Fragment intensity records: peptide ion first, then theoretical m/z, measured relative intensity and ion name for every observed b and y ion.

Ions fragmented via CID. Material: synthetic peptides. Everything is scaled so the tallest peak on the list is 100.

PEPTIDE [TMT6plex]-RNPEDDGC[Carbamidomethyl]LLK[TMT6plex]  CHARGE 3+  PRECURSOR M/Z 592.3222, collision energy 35
193.639 = 2 b1^2;
250.661 = 7 b2^2;
299.187 = 1 b3^2;
363.708 = 9 b4^2;
376.276 = 29 y1;
386.271 = 2 b1;
421.222 = 100 b5^2;
478.735 = 99 b6^2;
489.360 = 29 y2;
500.314 = 3 b2;
507.246 = 7 b7^2;
602.444 = 13 y3;
638.326 = 2 y9^2;
643.803 = 14 b9^2;
700.346 = 16 b10^2;
762.474 = 3 y4;
819.496 = 48 y5;
841.437 = 3 b5;
934.523 = 27 y6;
956.464 = 2 b6;
1049.550 = 2 y7;
1275.645 = 2 y9

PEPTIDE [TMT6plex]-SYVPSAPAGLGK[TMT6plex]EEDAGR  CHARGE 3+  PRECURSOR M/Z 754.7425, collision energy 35
303.178 = 26 y3;
317.202 = 6 b1;
418.204 = 4 y4;
480.266 = 23 b2;
517.277 = 1 y7^2;
545.788 = 3 y8^2;
547.247 = 5 y5;
579.334 = 41 b3;
602.330 = 3 y9^2;
630.841 = 3 y10^2;
666.359 = 2 y11^2;
676.290 = 3 y6;
714.886 = 14 y12^2;
763.419 = 5 b5;
793.920 = 4 y14^2;
834.456 = 18 b6;
842.447 = 44 y15^2;
858.490 = 6 b13^2;
891.981 = 6 y16^2;
923.012 = 7 b14^2;
931.509 = 2 b7;
973.513 = 9 y17^2;
980.525 = 100 b15^2;
1002.546 = 2 b8;
1016.044 = 1 b16^2;
1044.554 = 8 b17^2;
1059.567 = 2 b9;
1090.569 = 5 y8;
1172.651 = 1 b10;
1260.675 = 2 y10;
1428.764 = 4 y12;
1683.886 = 2 y15

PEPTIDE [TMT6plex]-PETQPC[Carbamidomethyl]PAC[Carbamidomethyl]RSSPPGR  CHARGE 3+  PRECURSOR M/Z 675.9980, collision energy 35
232.140 = 1 y2;
329.193 = 6 y3;
378.709 = 3 y7^2;
426.246 = 28 y4;
456.266 = 37 b2;
458.725 = 4 y8^2;
513.278 = 17 y5;
542.769 = 18 y10^2;
557.313 = 21 b3;
600.310 = 32 y6;
622.785 = 6 y11^2;
685.372 = 68 b4;
713.842 = 23 b10^2;
735.340 = 8 y13^2;
756.411 = 1 y7;
757.358 = 8 b11^2;
782.425 = 3 b5;
785.864 = 90 y14^2;
800.874 = 54 b12^2;
849.401 = 4 b13^2;
850.386 = 8 y15^2;
897.927 = 3 b14^2;
916.442 = 4 y8;
926.438 = 100 b15^2;
942.455 = 20 b6;
1084.532 = 1 y10;
1110.545 = 4 b8

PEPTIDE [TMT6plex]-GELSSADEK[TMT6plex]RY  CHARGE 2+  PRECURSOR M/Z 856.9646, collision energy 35
287.192 = 2 b1;
416.234 = 17 b2;
529.318 = 10 b3;
549.293 = 1 y7^2;
592.809 = 2 y8^2;
616.350 = 8 b4;
649.351 = 14 y9^2;
688.377 = 6 b9^2;
695.440 = 47 y3;
703.382 = 6 b5;
713.872 = 1 y10^2;
766.428 = 58 b10^2;
774.419 = 11 b6;
824.483 = 85 y4;
889.446 = 100 b7;
939.510 = 6 y5;
1010.547 = 5 y6;
1018.489 = 36 b8;
1097.579 = 7 y7;
1184.611 = 13 y8;
1297.695 = 13 y9;
1375.747 = 2 b9;
1426.738 = 2 y10

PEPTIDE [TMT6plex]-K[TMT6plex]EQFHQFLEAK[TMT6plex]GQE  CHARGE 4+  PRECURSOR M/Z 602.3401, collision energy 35
276.119 = 1 y2;
333.140 = 3 y3;
358.739 = 3 b2^2;
376.890 = 3 b5^3;
381.221 = 3 y5^2;
419.577 = 68 b6^3;
422.768 = 1 b3^2;
445.743 = 3 y6^2;
468.599 = 91 b7^3;
496.302 = 3 b4^2;
502.285 = 4 y7^2;
506.294 = 66 b8^3;
521.610 = 1 y11^3;
549.308 = 100 b9^3;
564.297 = 1 y12^3;
564.832 = 28 b5^2;
572.987 = 51 b10^3;
575.819 = 1 y8^2;
587.428 = 7 b1;
628.861 = 24 b6^2;
639.848 = 1 y9^2;
690.398 = 16 y4;
692.073 = 88 b11^3;
702.395 = 24 b7^2;
711.080 = 29 b12^3;
753.767 = 4 b13^3;
758.937 = 9 b8^2;
761.435 = 24 y5;
823.459 = 15 b9^2;
858.977 = 3 b10^2;
890.478 = 18 y6;
1003.562 = 6 y7;
1150.631 = 3 y8

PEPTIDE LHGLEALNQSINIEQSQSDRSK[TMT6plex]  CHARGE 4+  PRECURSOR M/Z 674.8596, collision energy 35
251.150 = 2 b2;
310.208 = 2 y3^2;
367.713 = 5 b7^2;
376.276 = 12 y1;
411.238 = 9 y5^2;
421.256 = 2 b4;
424.735 = 4 b8^2;
431.891 = 1 y9^3;
463.308 = 4 y2;
469.586 = 5 y10^3;
475.267 = 9 y6^2;
488.764 = 28 b9^2;
507.600 = 10 y11^3;
518.783 = 19 y7^2;
532.280 = 16 b10^2;
545.295 = 17 y12^3;
550.298 = 5 b5;
574.306 = 30 y13^3;
582.812 = 21 y8^2;
588.822 = 18 b11^2;
616.992 = 12 y14^3;
619.409 = 5 y3;
621.336 = 27 b6;
645.844 = 26 b12^2;
647.333 = 90 y9^2;
655.006 = 25 y15^3;
692.701 = 3 y16^3;
702.386 = 26 b13^2;
703.875 = 31 y10^2;
716.380 = 5 y17^3;
734.436 = 13 y4;
745.377 = 6 b20^3;
759.394 = 7 y18^3;
760.897 = 100 y11^2;
766.907 = 7 b14^2;
774.388 = 10 b21^3;
797.089 = 2 y19^3;
816.096 = 7 y20^3;
817.439 = 20 y12^2;
821.468 = 2 y5;
830.936 = 7 b15^2;
848.462 = 14 b8;
860.955 = 57 y13^2;
861.782 = 22 y21^3;
874.452 = 5 b16^2;
924.984 = 8 y14^2;
938.482 = 4 b17^2;
976.521 = 12 b9;
981.998 = 3 b18^2;
1039.511 = 1 b19^2;
1063.553 = 4 b10;
1176.637 = 3 b11;
1195.130 = 2 y19^2

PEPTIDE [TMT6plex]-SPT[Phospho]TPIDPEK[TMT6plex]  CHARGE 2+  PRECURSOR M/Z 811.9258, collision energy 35
317.202 = 6 b1;
376.276 = 12 y1;
414.255 = 2 b2;
415.745 = 1 y5^2;
505.318 = 1 y2;
514.795 = 2 y7^2;
595.269 = 4 b3;
602.371 = 100 y3;
605.302 = 2 y8^2;
696.317 = 6 b4;
717.398 = 19 y4;
793.369 = 8 b5;
906.453 = 3 b6;
927.535 = 19 y6;
1021.480 = 41 b7;
1028.583 = 23 y7;
1209.597 = 3 y8;
1247.576 = 2 b9;
1306.649 = 3 y9

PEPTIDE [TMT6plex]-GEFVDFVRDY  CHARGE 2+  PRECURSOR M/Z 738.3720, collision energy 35
287.192 = 2 b1;
297.108 = 1 y2;
407.690 = 1 y6^2;
416.234 = 9 b2;
453.209 = 2 y3;
552.278 = 2 y4;
563.303 = 10 b3;
590.322 = 29 b8^2;
647.835 = 96 b9^2;
662.371 = 9 b4;
699.346 = 86 y5;
777.398 = 100 b5;
814.373 = 5 y6;
913.441 = 3 y7;
924.466 = 16 b6;
1023.535 = 11 b7;
1060.510 = 9 y8;
1189.552 = 1 y9

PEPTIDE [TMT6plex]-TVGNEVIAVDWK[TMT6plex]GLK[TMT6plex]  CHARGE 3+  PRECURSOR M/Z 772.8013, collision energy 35
331.218 = 3 b1;
376.276 = 7 y1;
430.286 = 4 b2;
452.323 = 2 y4^2;
487.308 = 2 b3;
489.360 = 2 y2;
545.363 = 100 y5^2;
546.381 = 15 y3;
601.351 = 2 b4;
602.876 = 6 y6^2;
652.411 = 5 y7^2;
687.929 = 5 y8^2;
730.393 = 10 b5;
744.471 = 7 y9^2;
794.005 = 6 y10^2;
829.462 = 9 b6;
858.527 = 3 y11^2;
886.011 = 10 b12^2;
903.639 = 3 y4;
914.522 = 4 b13^2;
915.548 = 3 y12^2;
942.546 = 6 b7;
944.059 = 7 y13^2;
971.064 = 10 b14^2;
993.593 = 10 y14^2;
1013.583 = 5 b8;
1089.719 = 4 y5;
1112.651 = 5 b9;
1204.745 = 5 y6;
1227.678 = 27 b10;
1303.814 = 1 y7;
1374.851 = 2 y8;
1487.935 = 1 y9

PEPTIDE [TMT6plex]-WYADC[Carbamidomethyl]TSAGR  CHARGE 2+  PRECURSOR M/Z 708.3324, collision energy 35
303.178 = 1 y3;
390.210 = 3 y4;
416.250 = 19 b1;
491.257 = 4 y5;
579.313 = 15 b2;
650.350 = 11 b3;
651.288 = 100 y6;
765.377 = 93 b4;
766.315 = 31 y7;
837.352 = 18 y8;
925.408 = 5 b5;
1000.415 = 35 y9;
1026.455 = 6 b6;
1113.487 = 6 b7;
1184.524 = 5 b8;
1241.546 = 7 b9